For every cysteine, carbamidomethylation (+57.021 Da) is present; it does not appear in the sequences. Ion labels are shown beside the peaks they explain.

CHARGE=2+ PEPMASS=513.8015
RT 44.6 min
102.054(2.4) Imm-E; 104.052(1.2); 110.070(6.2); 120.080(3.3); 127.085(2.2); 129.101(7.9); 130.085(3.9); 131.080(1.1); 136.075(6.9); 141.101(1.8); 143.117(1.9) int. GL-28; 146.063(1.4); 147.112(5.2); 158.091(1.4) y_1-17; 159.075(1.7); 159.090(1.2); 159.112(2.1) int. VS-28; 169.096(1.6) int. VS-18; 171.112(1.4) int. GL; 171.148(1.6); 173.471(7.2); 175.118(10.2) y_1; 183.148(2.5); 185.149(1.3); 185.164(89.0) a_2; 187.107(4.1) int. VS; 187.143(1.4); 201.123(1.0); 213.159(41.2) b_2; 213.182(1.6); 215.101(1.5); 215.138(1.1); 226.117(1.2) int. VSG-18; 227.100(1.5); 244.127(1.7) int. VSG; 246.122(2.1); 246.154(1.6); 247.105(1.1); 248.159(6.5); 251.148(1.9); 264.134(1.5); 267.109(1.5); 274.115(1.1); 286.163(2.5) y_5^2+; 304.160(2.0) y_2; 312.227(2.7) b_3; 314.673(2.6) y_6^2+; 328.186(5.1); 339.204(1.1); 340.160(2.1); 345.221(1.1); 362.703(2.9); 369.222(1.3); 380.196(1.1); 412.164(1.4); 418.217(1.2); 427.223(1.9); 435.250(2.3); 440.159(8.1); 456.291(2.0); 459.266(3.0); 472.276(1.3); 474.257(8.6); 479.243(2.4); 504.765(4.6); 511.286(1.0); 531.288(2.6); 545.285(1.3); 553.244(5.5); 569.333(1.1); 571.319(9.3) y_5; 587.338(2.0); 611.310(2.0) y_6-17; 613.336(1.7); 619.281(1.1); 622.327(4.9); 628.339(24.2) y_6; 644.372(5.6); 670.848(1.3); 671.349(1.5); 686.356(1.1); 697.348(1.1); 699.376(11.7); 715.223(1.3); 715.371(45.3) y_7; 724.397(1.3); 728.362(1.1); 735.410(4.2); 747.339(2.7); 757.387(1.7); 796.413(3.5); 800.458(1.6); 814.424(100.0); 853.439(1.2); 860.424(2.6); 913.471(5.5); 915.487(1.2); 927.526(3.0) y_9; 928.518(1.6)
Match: VIVSGPGLER
Posterior probability: 99%
PTMs: none
Chemical formula: C45H79N13O14
Monoisotopic mass: 1025.5869 Da
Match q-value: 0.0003
Likely also present: QYLYNVAR (2+, m/z 513.77): y_2 (246.15), y_3 (345.22), y_4 (459.27), y_5 (622.33), y_6 (735.41)

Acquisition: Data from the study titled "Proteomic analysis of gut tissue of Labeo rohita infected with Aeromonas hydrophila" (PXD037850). Source organism: Labeo rohita. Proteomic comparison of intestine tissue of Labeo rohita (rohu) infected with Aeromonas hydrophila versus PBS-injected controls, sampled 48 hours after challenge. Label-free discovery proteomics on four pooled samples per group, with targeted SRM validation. The sample: material: intestine tissue; treatment: vehicle (PBS injection); time: 48 hours post infection. The enzyme used for digestion was trypsin. Instrument used: Orbitrap Fusion. Fragmentation used: HCD.